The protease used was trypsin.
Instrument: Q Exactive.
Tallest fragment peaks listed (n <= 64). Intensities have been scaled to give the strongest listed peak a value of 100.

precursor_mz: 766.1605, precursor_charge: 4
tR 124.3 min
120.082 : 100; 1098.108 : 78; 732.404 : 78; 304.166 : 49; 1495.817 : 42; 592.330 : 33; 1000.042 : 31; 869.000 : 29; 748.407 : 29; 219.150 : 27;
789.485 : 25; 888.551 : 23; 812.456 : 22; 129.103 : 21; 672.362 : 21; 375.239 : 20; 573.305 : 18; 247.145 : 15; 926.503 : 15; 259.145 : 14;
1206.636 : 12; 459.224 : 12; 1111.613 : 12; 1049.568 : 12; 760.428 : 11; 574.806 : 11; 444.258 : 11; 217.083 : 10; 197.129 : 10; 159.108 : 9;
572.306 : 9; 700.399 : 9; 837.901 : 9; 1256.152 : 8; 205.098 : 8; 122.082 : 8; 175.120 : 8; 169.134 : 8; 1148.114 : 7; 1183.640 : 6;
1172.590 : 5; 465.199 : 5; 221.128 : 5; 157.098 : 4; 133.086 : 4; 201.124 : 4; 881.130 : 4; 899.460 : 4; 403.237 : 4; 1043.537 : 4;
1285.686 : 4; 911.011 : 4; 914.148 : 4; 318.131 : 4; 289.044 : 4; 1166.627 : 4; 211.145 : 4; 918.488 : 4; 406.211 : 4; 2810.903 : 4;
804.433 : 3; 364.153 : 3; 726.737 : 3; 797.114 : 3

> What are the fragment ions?
  175.120 y1 +R
  444.258 y4 +TPA
  573.305 y5 +E
  672.362 y6 +V
  1043.537 y9 +ENK
  1172.590 y10 +E
  1285.686 y11 +I
  1495.817 y13 +PI
  748.407 y13^2
  812.456 y14^2 +K
  869.000 y15^2 +L
  926.503 y16^2 +D
  1000.042 y17^2 +F
  1049.568 y18^2 +V
  1098.108 y19^2 +P
  732.404 y19^3
  804.433 y21^3 +DT
  157.098 b2 +VG
  304.166 b3 +F
  403.237 b4 +V
  129.103 a2
  375.239 a4
  169.134 internal-PV-28
  197.129 internal-PV
  205.098 internal-GF
  211.145 internal-PI
  217.083 internal-TD
  219.150 internal-FV-28
  247.145 internal-FV
  318.131 internal-TDT
  364.153 internal-FTD
  459.224 internal-PVFD
  465.199 internal-FTDT
  572.306 internal-PVFDL
  700.399 internal-PVFDLK
  120.082 immonium F

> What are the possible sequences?
#1 VGFVFTDTPVFDLKPIIEENKVETPAR (near certain)

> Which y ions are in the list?
y1, y4, y5, y6, y9, y10, y11, y13, y14, y15, y16, y17, y18, y19 and y21.

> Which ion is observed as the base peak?
Ion immonium F is the peak at m/z 120.082: the immonium ion of phenylalanine.